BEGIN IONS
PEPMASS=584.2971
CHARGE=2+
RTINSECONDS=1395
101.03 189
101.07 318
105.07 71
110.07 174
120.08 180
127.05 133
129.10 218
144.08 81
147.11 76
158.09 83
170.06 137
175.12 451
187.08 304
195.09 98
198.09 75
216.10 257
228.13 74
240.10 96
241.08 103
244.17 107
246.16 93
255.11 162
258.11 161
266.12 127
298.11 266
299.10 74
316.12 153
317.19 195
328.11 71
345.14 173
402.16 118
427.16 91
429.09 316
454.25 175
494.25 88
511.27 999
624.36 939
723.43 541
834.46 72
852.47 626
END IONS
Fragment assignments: b1+ (101.03) | immonium Q (101.07) | immonium H (110.07) | y1-NH3+ (158.09) | b2-H2O+ (170.06) | y1+ (175.12) | internal-GH (195.09) | internal-SQ-H2O (198.09) | internal-SQ (216.10) | internal-QE-H2O (240.10) | y2+ (246.16) | internal-QE (258.11) | internal-GHA (266.12) | b3-H2O+ (298.11) | b3-NH3+ (299.10) | b3+ (316.12) | y3+ (317.19) | internal-SQE (345.14) | b4-H2O+ (427.16) | y4+ (454.25) | y5-NH3+ (494.25) | y5+ (511.27) | y6+ (624.36) | y7+ (723.43) | y8-H2O+ (834.46) | y8+ (852.47)
Plausible peptides:
1. (+43.01)-GSQEVLGHAAR (99%)
Modifications: carbamylation on the N-terminus; Theoretical neutral mass: 1166.5792 Da; Precursor error: +0.4 ppm; Protein: Man(5)GlcNAc(2)-PP-dolichol translocation protein RFT1 (RFT1, Q96AA3); Location: 2-12; Order not shown by the fragments: S2-Q3

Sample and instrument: The material is from Homo sapiens. Proteolysis: trypsin. Fragmentation = HCD.